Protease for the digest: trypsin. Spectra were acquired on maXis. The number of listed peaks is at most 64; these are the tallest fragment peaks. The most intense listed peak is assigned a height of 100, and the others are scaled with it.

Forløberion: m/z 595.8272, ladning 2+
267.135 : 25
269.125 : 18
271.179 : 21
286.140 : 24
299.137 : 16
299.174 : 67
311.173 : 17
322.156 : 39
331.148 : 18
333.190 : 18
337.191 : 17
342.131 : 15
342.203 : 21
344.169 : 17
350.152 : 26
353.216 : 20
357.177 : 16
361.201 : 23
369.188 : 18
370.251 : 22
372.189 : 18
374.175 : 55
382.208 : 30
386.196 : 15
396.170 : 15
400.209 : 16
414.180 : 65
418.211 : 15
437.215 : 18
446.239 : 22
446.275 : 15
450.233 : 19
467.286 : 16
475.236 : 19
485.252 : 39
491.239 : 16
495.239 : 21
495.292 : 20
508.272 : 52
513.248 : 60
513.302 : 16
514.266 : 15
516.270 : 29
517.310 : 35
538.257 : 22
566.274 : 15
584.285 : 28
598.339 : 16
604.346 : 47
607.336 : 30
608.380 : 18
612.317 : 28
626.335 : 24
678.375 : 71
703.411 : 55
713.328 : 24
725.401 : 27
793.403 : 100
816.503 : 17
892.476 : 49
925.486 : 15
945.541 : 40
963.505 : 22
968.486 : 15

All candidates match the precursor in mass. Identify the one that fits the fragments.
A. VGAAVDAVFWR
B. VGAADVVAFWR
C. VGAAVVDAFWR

Answer: A
Counting the matched b and y ions gives 8 for A, 6 for B and 6 for C.

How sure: confident, 99%
Ions assigned:
a4: 271.179
internal-AVD: 286.140
b4: 299.174
y2-NH3: 344.169
internal-AAVD: 357.177
y2: 361.201
y3-NH3: 491.239
y3: 508.272
y4: 607.336
y5: 678.375
y6: 793.403
y7: 892.476
y8: 963.505